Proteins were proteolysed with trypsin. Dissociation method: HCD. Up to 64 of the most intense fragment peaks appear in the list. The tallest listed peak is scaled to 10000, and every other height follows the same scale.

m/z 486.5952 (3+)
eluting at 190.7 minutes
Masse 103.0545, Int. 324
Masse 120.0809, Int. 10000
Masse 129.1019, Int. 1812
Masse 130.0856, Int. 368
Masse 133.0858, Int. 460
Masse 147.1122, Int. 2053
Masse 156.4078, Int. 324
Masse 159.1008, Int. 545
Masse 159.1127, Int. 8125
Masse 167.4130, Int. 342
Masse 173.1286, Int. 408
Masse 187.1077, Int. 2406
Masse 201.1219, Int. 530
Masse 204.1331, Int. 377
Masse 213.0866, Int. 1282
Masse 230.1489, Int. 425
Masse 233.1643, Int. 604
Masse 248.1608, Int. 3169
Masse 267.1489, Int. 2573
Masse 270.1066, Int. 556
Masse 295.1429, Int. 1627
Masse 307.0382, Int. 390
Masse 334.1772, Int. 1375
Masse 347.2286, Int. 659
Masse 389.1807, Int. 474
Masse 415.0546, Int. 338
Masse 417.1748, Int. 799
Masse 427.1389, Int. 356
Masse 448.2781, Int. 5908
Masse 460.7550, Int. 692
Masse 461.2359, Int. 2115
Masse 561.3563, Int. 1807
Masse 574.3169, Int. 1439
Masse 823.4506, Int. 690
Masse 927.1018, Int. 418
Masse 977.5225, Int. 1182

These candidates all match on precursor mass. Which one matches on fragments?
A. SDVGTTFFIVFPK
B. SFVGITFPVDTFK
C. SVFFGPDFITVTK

Result: C, SVFFGPDFITVTK. How many b and y ions does each candidate match? 1 for A, 2 for B and 10 for C.

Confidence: firm, 99%
Explained peaks:
147.1122 y1 +K
248.1608 y2 +T
347.2286 y3 +V
448.2781 y4 +T
561.3563 y5 +I
823.4506 y7 +DF
460.7550 y8^2 +P
977.5225 y9 +G
187.1077 b2 +SV
334.1772 b3 +F
129.1019 y1-H2O
130.0856 y1-NH3
230.1489 y2-H2O
159.1127 a2
173.1286 int TV-CO
201.1219 int TV
213.0866 int PD
267.1489 int FF-CO
270.1066 int GPD
295.1429 int FF
417.1748 int FGPD
120.0809 Imm-F